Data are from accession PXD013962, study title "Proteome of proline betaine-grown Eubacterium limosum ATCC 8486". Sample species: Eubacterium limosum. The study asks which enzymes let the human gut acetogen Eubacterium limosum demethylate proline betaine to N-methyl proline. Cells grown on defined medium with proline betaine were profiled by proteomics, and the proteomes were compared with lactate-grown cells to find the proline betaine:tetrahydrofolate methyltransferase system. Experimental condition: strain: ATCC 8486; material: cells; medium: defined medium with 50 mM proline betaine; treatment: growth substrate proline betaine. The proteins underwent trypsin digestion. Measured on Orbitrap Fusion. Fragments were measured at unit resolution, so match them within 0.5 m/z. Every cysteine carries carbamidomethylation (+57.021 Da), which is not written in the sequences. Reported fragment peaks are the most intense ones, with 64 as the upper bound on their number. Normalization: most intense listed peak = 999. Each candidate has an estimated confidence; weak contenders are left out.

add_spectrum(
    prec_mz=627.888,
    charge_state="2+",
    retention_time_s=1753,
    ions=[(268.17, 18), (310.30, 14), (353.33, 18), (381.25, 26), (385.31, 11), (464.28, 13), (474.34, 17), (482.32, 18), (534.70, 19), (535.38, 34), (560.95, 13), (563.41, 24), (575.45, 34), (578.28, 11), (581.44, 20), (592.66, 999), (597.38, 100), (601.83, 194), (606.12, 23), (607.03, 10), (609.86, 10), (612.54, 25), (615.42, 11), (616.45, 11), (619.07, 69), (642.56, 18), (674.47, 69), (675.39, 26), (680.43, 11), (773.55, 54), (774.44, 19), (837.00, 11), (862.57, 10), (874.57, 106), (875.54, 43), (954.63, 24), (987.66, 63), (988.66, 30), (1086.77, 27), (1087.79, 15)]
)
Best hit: APVLTVVTVVEK
P(correct): 0.99
Share of listed intensity explained: 72%
Observed mass: 1253.761 Da
Residues whose order the peaks leave open: V9-K12
Peak identities: 381.25 is b4 | 474.34 is y4 | 563.41 is b6-H2O | 575.45 is y5 | 581.44 is b6 | 592.66 is y11++ | 619.07 is precursor-H2O++ | 674.47 is y6 | 675.39 is y6 isotope | 773.55 is y7 | 774.44 is y7 isotope | 874.57 is y8 | 875.54 is y8 isotope | 987.66 is y9 | 988.66 is y9 isotope | 1086.77 is y10 | 1087.79 is y10 isotope